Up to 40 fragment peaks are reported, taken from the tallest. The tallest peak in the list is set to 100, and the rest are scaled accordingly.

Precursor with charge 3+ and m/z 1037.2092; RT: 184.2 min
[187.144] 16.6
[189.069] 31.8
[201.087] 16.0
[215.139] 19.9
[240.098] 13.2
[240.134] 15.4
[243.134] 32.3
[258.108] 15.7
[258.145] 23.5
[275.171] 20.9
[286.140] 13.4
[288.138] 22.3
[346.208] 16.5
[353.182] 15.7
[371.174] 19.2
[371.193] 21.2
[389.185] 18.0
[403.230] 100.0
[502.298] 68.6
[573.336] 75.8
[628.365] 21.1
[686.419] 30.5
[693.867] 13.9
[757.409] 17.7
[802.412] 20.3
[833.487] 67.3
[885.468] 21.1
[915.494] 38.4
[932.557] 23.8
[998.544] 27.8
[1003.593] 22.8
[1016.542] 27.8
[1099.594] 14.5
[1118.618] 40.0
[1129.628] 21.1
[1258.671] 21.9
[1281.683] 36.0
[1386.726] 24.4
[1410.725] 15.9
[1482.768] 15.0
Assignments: 275.171 -> y2 | 346.208 -> y3 | 403.230 -> y4 | 502.298 -> y5 | 573.336 -> y6 | 686.419 -> y7 | 833.487 -> y8 | 932.557 -> y9 | 1003.593 -> y10 | 1118.618 -> y11 | 1281.683 -> y12 | 1410.725 -> y13 | 189.069 -> b2 | 288.138 -> b3 | 389.185 -> b4 | 802.412 -> b8 | 915.494 -> b9 | 1016.542 -> b10 | 1129.628 -> b11 | 1258.671 -> b12 | 1386.726 -> b13 | 693.867 -> b13²⁺ | 258.145 -> y2-NH3 | 371.174 -> b4-H2O | 187.144 -> internal TI-CO | 201.087 -> internal EA | 215.139 -> internal TI | 240.098 -> internal EQ-H2O | 243.134 -> internal LE | 258.108 -> internal EQ | 286.140 -> internal DAV | 353.182 -> internal LEQ-H2O | 371.193 -> internal LEQ
Top hit: MGVTIGKDITLEQLEAEYDAVFIAVGAQK
Est. probability: 0.99
Other candidates: n/a
Mods: none; Elemental formula: C139H225N33O45S; Share of listed intensity explained: 88%; Backbone bonds with an ion: 21 of 28; Neutral mass: 3108.606 Da; Stretches of unproven order: M1-G2, I5-D8, L14-A16, Q28-K29

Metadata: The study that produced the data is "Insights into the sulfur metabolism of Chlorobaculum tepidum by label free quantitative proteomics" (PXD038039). The origin of the sample is Chlorobaculum tepidum TLS. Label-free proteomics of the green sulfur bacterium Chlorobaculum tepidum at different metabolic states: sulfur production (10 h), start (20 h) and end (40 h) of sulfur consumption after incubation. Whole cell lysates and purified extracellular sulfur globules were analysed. The protease used was trypsin. Fragment ions were generated by HCD.